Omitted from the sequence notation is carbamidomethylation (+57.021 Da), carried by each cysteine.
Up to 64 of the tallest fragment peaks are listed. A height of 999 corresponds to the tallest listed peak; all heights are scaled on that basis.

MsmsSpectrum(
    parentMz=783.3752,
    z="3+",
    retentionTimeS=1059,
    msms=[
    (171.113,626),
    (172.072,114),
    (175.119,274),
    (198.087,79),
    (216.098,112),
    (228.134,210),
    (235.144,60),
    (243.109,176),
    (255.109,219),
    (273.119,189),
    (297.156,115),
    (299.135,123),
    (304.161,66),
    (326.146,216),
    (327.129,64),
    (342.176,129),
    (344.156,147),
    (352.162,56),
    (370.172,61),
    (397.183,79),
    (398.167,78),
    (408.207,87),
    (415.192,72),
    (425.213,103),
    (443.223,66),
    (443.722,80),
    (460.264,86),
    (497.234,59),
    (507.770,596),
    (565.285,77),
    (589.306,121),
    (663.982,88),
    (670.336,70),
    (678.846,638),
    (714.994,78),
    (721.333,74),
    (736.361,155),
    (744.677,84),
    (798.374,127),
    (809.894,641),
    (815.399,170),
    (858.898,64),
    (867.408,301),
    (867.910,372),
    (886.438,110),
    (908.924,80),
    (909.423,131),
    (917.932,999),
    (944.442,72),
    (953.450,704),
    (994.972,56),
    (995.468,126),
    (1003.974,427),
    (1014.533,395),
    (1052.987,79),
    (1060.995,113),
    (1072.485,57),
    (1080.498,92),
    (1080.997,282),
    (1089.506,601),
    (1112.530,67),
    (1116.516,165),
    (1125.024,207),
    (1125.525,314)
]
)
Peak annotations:
b2	171.113
int(GN)	172.072
y1	175.119
int(NT-H2O)	198.087
int(NT)	216.098
b3	228.134
int(AGN)	243.109
int(GNT-H2O)	255.109
int(GNT)	273.119
y2	304.161
b4	342.176
int(AGNT)	344.156
int(EER-H2O)	397.183
y6++	408.207
int(EER)	415.192
b5-H2O	425.213
b5	443.223
y7++	443.722
y3	460.264
b6-NH3	497.234
y8++	507.770
y9++	565.285
y4	589.306
y11-NH3++	670.336
y11++	678.846
y12++	736.361
y6-NH3	798.374
y13++	809.894
y6	815.399
y14-NH3++	858.898
y14++	867.408
y14++ isotope	867.910
y7	886.438
y15-H2O++	908.924
y15-NH3++	909.423
y15++	917.932
y16-H2O++	944.442
y16++	953.450
y17-H2O++	994.972
y17-NH3++	995.468
y17++	1003.974
y8	1014.533
y18++	1060.995
y19-H2O++	1080.498
y19-NH3++	1080.997
y19++	1089.506
y9-NH3	1112.530
y20-NH3++	1116.516
y20++	1125.024
y20++ isotope	1125.525
Suggested sequence: VAGNTATDFDNIDKAPEERER
Conf.: 0.99
Modified residues: none | Formula: C97H154N30O38 | Error: -0.1 ppm | Backbone bonds with an ion: 18 of 20 | Protein match: Elongation factor Tu (tuf, C7GG86) | Taxon: Roseburia intestinalis | Neutral mass: 2347.104 Da

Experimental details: Derived from Roseburia intestinalis L1-82. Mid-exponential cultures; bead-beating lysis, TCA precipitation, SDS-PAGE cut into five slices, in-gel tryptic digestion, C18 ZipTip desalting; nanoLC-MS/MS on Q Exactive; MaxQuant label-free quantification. Recorded for this sample: strain: L1-82; genome: PRJNA30005; medium: YCFA with 0.5% acetylated galactoglucomannan; time: mid-exponential phase. The peptides result from digestion with trypsin. Fragment spectra were generated by HCD and measured on Q Exactive.